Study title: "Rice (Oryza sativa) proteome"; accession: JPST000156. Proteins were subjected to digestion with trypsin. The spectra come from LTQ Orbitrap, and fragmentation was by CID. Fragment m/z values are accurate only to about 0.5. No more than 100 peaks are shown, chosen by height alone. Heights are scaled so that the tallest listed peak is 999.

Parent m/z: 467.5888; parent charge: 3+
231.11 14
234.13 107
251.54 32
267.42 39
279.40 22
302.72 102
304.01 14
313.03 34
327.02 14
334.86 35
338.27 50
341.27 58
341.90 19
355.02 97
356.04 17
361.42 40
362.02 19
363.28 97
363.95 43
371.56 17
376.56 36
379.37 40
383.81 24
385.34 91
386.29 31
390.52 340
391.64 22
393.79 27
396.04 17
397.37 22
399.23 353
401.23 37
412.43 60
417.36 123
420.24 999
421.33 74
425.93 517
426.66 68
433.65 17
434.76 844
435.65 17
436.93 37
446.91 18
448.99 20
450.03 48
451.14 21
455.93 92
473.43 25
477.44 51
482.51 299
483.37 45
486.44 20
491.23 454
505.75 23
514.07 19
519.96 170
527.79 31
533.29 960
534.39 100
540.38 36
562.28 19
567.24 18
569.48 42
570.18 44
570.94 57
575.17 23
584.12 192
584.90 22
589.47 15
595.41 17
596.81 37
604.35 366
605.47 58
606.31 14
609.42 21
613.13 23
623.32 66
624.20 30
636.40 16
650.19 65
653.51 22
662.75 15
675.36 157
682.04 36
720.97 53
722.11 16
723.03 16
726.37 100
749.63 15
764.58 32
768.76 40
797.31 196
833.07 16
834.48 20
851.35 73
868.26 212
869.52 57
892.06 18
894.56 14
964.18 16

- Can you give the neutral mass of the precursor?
  (m/z − 1.00728) × 3 = 1399.745 Da.

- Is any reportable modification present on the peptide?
  No modifications to list.

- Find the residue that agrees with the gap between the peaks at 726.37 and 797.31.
  Here the gap is 70.94, a match for alanine (A) with its residue mass of 71.04.

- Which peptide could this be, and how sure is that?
  1. FLHLSQAALGESK (99%)

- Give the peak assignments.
  234.13 y2, 302.72 y6²⁺, 338.27 y7²⁺, 355.02 b6-H2O²⁺ or b6-NH3²⁺, 363.28 y3, 399.23 b7²⁺, 420.24 y4, 421.33 y4+i, 425.93 b8-H2O²⁺, 434.76 b8²⁺, 482.51 b9-H2O²⁺, 491.23 b9²⁺, 519.96 b10²⁺, 533.29 y5, 534.39 y5+i, 570.94 y11²⁺, 584.12 b11²⁺, 604.35 y6, 605.47 y6+i, 675.36 y7, 726.37 b6, 797.31 b7

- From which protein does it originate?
  Os05g0597100 protein (Os05g0597100, Q0DFD6), residues 23 to 35 (shared; other genes: 2).